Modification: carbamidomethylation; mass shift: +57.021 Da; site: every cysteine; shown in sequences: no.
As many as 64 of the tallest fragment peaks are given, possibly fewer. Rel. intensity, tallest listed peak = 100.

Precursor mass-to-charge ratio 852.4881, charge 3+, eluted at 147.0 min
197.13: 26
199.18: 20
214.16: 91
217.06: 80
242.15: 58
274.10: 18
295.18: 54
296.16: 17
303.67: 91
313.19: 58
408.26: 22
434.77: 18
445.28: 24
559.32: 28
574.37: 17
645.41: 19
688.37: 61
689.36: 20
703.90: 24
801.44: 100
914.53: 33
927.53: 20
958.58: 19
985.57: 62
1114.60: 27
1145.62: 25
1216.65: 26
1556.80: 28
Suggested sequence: QIAIPILHIAQATAEALLENGIQK (confidence 0.45); alternatively QIAIPILHIAQATAEAILENGIQK (confidence 0.45)
Leucine and isoleucine cannot be told apart here.
Peak assignments for the first candidate: y(4) 445.28 | y(5) 559.32 | y(6) 688.37 | y(7) 801.44 | y(8) 914.53 | y(9) 985.57 | y(10) 1114.60 | y(15) 1556.80 | b(2) 242.15 | b(3) 313.19 | b(3)-H2O 295.18 | b(3)-NH3 296.16 | b(4)-H2O 408.26 | b(8)-H2O 2+ 434.77 | a(2) 214.16 | int. PILHI 574.37 | int. PILHIA 645.41

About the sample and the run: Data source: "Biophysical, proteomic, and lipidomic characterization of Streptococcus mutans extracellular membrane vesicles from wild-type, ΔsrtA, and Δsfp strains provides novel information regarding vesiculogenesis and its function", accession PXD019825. The analysed material came from Streptococcus mutans serotype C. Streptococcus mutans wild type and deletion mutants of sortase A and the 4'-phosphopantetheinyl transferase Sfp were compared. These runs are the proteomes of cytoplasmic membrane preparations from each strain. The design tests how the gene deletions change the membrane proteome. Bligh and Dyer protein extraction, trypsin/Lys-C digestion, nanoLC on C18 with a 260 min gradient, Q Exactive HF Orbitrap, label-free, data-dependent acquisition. The sample: material: cytoplasmic membrane; medium: Terleckyj defined medium; genotype: wild type. Digestion: trypsin. Spectra were acquired on Q Exactive HF.